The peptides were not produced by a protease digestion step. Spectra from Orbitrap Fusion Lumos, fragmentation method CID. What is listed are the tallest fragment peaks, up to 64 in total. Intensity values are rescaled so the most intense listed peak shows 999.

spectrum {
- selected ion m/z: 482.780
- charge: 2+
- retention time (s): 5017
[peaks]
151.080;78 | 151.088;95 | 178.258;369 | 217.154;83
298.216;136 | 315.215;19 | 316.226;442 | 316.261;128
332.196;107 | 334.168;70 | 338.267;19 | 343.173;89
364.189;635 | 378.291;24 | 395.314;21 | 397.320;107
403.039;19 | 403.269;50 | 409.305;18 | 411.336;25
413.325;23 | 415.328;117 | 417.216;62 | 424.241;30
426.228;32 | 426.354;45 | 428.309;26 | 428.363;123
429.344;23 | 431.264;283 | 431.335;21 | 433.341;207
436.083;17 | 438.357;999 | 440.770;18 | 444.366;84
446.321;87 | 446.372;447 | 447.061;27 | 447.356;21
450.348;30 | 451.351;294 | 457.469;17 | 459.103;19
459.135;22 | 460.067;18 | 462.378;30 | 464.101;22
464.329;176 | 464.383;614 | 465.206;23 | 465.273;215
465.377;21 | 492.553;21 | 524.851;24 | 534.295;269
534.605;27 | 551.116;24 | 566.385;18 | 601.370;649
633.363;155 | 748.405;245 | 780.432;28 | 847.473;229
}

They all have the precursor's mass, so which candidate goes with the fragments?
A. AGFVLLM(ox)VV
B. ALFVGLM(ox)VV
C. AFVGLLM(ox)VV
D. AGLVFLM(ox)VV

B, which is ALFVGLM(ox)VV.

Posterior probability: 99%
Ion assignments:
217.154,y2
364.189,y3
534.295,y5
633.363,y6
780.432,y7
332.196,b3
431.264,b4
601.370,b6
748.405,b7
847.473,b8
403.269,a4
417.216,VGLM(ox) internal